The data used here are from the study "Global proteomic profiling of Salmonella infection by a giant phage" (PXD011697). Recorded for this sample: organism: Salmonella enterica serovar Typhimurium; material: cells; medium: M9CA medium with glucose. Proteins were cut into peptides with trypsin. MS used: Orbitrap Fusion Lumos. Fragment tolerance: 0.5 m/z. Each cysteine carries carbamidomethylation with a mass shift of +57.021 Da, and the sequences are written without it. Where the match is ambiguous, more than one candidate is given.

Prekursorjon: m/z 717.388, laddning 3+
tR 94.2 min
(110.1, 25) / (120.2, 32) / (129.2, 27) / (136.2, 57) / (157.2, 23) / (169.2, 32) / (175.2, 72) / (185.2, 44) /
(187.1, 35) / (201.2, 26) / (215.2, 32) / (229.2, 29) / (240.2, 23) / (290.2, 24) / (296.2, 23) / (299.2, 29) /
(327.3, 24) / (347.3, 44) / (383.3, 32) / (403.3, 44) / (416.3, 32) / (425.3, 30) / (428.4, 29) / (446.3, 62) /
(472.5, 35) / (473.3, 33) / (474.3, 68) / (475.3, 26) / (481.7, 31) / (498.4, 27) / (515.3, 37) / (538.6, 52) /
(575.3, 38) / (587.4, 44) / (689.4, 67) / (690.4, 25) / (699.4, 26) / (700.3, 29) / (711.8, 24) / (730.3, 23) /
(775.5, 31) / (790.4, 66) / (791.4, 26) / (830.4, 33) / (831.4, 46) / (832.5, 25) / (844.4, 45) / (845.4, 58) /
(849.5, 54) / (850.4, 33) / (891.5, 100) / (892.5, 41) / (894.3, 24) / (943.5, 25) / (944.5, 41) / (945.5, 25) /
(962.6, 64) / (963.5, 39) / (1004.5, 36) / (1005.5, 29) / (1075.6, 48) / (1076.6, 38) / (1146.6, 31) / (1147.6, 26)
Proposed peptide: (+26)-KYFPDATILALTTNEVTAR - 0.40
Neutral mass: 2149.142 Da
Peaks accounted for: 120.2 [imm(F)] | 136.2 [imm(Y)] | 157.2 [y1-H2O] | 175.2 [y1] | 229.2 [y2-NH3] | 290.2 [a2] | 347.3 [y3] | 425.3 [b7++] | 446.3 [y4] | 538.6 [y10++ or b9++] | 575.3 [y5] | 689.4 [y6] | 690.4 [y6 isotope] | 711.8 [precursor-H2O+++] | 730.3 [b6-H2O] | 790.4 [y7] | 791.4 [y7 isotope] | 831.4 [b7-H2O] | 832.5 [b7-H2O isotope] | 849.5 [b7] | 850.4 [b7 isotope] | 891.5 [y8] | 892.5 [y8 isotope] | 962.6 [b8] | 963.5 [b8 isotope] | 1004.5 [y9] | 1005.5 [y9 isotope] | 1075.6 [y10 or b9] | 1146.6 [b10] | 1147.6 [b10 isotope]